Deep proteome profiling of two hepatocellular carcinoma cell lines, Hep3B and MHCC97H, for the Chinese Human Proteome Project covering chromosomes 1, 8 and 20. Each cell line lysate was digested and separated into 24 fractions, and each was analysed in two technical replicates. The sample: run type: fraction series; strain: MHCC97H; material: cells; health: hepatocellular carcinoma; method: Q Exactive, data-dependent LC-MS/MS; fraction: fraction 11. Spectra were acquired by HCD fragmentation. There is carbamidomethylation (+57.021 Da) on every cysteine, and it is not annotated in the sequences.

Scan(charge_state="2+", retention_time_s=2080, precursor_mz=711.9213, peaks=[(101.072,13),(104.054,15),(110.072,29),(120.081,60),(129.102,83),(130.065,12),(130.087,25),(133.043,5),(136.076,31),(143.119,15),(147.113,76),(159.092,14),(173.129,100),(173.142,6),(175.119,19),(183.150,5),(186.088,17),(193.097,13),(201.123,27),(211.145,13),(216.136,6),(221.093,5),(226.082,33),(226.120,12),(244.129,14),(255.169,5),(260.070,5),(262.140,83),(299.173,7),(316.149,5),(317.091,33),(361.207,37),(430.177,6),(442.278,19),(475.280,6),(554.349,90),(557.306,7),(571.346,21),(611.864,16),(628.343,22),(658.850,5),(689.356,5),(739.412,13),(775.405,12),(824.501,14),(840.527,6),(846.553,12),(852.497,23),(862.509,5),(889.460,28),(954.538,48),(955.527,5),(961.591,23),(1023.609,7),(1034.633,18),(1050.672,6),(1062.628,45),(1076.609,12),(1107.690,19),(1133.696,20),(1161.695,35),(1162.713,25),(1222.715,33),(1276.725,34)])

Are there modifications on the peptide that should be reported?
No, none.

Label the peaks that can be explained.
147.113 is y1 | 262.140 is y2 | 361.207 is y3 | 571.346 is y5 | 840.527 is y7 | 1050.672 is y9 | 1107.690 is y10 | 554.349 is y10 2+ | 1222.715 is y11 | 611.864 is y11 2+ | 201.123 is b2 | 316.149 is b3 | 739.412 is b7 | 852.497 is b8 | 475.280 is b9 2+ | 1062.628 is b10 | 1161.695 is b11 | 1276.725 is b12 | 129.102 is y1-H2O | 130.087 is y1-NH3 | 244.129 is y2-H2O | 173.129 is a2 | 824.501 is a8 | 1034.633 is a10 | 183.150 is int PI-CO | 211.145 is int PI

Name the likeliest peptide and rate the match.
SIDGPIRLPIVDK (confidence 99%)

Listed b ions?
b2, b3, b7, b8, b9, b10, b11 and b12.

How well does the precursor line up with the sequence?
Error +2.7 ppm vs. calculated m/z 711.9194.